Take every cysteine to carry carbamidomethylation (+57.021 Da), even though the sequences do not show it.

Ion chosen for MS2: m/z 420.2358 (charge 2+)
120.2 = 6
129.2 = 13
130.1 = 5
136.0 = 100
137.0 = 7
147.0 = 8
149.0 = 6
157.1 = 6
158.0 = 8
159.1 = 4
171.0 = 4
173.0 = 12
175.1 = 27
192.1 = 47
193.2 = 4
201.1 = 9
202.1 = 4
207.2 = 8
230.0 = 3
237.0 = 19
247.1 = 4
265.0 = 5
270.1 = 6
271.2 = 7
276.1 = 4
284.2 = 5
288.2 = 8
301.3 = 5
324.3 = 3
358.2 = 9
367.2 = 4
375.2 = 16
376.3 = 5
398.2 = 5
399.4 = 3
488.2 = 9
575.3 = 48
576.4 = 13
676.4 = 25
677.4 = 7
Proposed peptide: YTSLSLR
Certainty: confident
Elemental formula: C37H62N10O12
Monoisotopic mass: 838.4549 Da
Mass error: +2.6 ppm
Backbone bonds with an ion: 6 of 6
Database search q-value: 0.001
Stretches of unproven order: none
Fragment annotation:
120.2 = 6 <none>
129.2 = 13 <none>
130.1 = 5 <none>
136.0 = 100 <none>
137.0 = 7 <none>
147.0 = 8 <none>
149.0 = 6 <none>
157.1 = 6 <y1-H2O+>
158.0 = 8 <y1-NH3+>
159.1 = 4 <none>
171.0 = 4 <none>
173.0 = 12 <none>
175.1 = 27 <y1+>
192.1 = 47 <none>
193.2 = 4 <none>
201.1 = 9 <none>
202.1 = 4 <none>
207.2 = 8 <none>
230.0 = 3 <none>
237.0 = 19 <a2+>
247.1 = 4 <b2-H2O+>
265.0 = 5 <b2+>
270.1 = 6 <y2-H2O+>
271.2 = 7 <y2-NH3+>
276.1 = 4 <none>
284.2 = 5 <none>
288.2 = 8 <y2+>
301.3 = 5 <none>
324.3 = 3 <a3+>
358.2 = 9 <y3-NH3+>
367.2 = 4 <none>
375.2 = 16 <y3+>
376.3 = 5 <y3+ isotope>
398.2 = 5 <none>
399.4 = 3 <none>
488.2 = 9 <y4+>
575.3 = 48 <y5+>
576.4 = 13 <y5+ isotope>
676.4 = 25 <y6+>
677.4 = 7 <y6+ isotope>

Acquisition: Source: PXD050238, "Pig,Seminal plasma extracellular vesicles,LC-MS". The sample originates from Sus scrofa domesticus. Extracellular vesicles isolated from seminal plasma by differential ultracentrifugation and 0.22 µm filtration; lysed in 8 M urea, reduced, alkylated, trypsin-digested by FASP; C18 nano-LC with 12-step separation on Orbitrap Fusion, data-dependent MS/MS. The sample: strain: Yorkshire; material: seminal plasma extracellular vesicles; extract: ultracentrifugation-isolated vesicles, urea lysis, FASP trypsin digest. Digestion was done with trypsin. MS instrument: Orbitrap Fusion | fragmentation: HCD. Fragments were measured at unit resolution, so match them within 0.5 m/z.